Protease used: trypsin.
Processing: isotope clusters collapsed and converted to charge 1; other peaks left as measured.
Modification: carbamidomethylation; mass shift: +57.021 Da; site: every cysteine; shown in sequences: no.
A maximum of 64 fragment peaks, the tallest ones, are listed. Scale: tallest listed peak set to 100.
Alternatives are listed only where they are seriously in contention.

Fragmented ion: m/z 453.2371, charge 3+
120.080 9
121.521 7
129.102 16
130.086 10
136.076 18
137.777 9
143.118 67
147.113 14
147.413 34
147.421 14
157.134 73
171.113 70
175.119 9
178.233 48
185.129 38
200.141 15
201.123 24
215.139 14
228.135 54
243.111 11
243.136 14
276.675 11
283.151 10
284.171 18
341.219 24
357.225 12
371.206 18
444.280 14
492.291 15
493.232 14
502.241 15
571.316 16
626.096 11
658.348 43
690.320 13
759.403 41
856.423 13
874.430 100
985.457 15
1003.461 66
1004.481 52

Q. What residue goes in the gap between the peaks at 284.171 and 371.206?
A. The residue matching the gap of 87.035 is serine (S), residue mass 87.032.

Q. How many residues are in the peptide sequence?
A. 13 residues in total.

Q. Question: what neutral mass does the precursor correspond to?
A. Mass (neutral) 1356.689 Da, computed as (m/z − 1.00728) × 3.

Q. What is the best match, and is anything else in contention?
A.
1. VAALEDTSSLSHK (confidence 0.99)

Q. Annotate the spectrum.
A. 874.43 (b9) | 157.13 (int AL-CO) | 171.11 (b2) | 143.12 (a2) | 1003.46 (y9) | 658.35 (y6) | 759.40 (y7) | 185.13 (int AL) | 201.12 (int SL) | 284.17 (y2) | 371.21 (y3) | 571.32 (y5) | 129.10 (y1-H2O) | 502.24 (y9²⁺) | 985.46 (y9-H2O) | 493.23 (y9-H2O²⁺) | 243.14 (int LE) | 147.11 (y1) | 215.14 (int LE-CO) | 856.42 (y8-H2O) | 130.09 (y1-NH3)

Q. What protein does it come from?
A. Pleckstrin homology domain-containing family A member 3-like (LOC113504397, A0A7E5WNX3, Trichoplusia ni), residues 102 to 114.

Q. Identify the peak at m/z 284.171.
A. The peak at m/z 284.171 is the ion y2, which here means the last 2 residues (HK), charge 1+.